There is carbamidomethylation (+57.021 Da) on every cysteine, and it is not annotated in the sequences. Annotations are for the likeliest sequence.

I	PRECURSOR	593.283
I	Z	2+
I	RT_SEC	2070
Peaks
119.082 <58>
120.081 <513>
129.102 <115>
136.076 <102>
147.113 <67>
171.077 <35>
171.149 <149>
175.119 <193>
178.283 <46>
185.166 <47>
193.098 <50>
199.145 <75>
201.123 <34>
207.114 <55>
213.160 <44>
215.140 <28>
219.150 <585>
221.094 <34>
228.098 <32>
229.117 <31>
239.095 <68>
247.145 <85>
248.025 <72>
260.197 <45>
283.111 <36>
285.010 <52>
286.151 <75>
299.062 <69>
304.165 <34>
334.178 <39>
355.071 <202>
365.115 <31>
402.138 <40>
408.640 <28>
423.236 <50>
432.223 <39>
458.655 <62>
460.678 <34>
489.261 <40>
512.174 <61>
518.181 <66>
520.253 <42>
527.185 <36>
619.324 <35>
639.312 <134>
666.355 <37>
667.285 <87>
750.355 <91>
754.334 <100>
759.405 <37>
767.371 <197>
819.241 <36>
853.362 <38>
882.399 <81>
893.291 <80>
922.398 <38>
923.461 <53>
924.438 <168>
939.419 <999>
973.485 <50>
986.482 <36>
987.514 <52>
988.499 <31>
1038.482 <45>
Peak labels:
175.119,y1
423.236,y3
639.312,y5
767.371,y6
882.399,y7
939.419,y8
1038.482,y9
247.145,b2
304.165,b3
922.398,y8-NH3
219.150,a2
120.081,F immonium
Peptide call: FVGDQSETFR
Conf.: 0.99
Also possible: none
Chemical formula: C52H76N14O18
Monoisotopic mass: 1184.5462 Da
Explained intensity: 49%
Bonds covered: 7 of 9
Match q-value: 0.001
Measured neutral mass: 1184.551 Da
Residues the ladder does not order: S6-E7, T8-F9

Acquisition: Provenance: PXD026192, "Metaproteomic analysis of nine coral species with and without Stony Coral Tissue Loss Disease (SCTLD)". Recorded for this sample: organism: Diploria labyrinthiformis; material: coral nubbin (tissue with skeleton). Digestion was done with trypsin. The instrument used was Orbitrap Fusion Lumos.